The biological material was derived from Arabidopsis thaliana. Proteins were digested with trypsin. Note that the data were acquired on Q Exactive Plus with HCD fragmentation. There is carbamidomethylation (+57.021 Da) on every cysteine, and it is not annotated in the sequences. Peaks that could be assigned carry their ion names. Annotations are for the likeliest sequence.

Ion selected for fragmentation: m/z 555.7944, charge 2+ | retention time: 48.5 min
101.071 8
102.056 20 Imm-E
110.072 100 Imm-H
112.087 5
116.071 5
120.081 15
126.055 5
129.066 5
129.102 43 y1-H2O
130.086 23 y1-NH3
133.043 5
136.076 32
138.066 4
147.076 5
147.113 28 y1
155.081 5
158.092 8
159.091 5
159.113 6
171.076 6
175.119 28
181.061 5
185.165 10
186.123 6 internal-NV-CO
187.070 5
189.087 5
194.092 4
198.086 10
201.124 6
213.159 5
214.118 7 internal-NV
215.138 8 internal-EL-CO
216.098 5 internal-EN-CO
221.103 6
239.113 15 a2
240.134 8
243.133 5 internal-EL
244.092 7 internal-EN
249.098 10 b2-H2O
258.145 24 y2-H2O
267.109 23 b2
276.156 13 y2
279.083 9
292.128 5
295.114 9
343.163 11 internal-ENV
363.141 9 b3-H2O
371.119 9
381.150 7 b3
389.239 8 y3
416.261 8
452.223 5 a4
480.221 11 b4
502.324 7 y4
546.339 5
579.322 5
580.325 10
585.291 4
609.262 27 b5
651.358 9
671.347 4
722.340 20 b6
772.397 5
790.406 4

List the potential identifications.
HENVELLEK
Match confidence: high

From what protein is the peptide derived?
Tripeptidyl-peptidase 2 (TPP2, F4JVN6), residues 1013 to 1021 (other genes whose proteins hold it: 3).

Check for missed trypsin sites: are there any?
None present.

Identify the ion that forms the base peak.
m/z 110.072: Imm-H, the immonium ion of histidine.